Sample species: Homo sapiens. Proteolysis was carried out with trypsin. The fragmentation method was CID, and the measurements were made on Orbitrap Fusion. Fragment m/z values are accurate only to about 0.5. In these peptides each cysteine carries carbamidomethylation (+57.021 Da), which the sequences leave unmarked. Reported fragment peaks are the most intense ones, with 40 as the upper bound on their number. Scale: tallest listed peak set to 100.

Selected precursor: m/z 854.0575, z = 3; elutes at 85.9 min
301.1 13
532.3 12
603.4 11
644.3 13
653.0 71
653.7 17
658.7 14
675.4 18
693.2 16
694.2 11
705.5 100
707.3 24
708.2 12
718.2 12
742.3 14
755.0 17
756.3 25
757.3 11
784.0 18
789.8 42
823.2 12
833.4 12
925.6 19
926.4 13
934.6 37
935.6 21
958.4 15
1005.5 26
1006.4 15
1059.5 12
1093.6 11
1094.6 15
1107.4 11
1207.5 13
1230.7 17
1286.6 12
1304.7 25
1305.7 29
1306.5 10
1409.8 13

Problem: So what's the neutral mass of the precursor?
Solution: Subtract 1.00728 from the m/z and multiply the result by 3: 2559.151 Da.

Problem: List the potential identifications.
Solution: LTYVSEPESSYPTTATDDALEDR [high, 99%]

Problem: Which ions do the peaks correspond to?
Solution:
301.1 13 ?
532.3 12 y4
603.4 11 y5
644.3 13 ?
653.0 71 y12^2
653.7 17 ?
658.7 14 ?
675.4 18 b6-18
693.2 16 b6
694.2 11 ?
705.5 100 ?
707.3 24 ?
708.2 12 ?
718.2 12 y6
742.3 14 ?
755.0 17 ?
756.3 25 ?
757.3 11 ?
784.0 18 ?
789.8 42 ?
823.2 12 ?
833.4 12 y7
925.6 19 y17-18^2
926.4 13 ?
934.6 37 y8 or y17^2
935.6 21 ?
958.4 15 ?
1005.5 26 y9
1006.4 15 ?
1059.5 12 ?
1093.6 11 b10
1094.6 15 ?
1107.4 11 ?
1207.5 13 y11
1230.7 17 ?
1286.6 12 y12-18
1304.7 25 y12
1305.7 29 ?
1306.5 10 ?
1409.8 13 ?

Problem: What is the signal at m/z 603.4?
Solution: m/z 603.4 is due to y5, that is, the last 5 residues (ALEDR), charge 1+.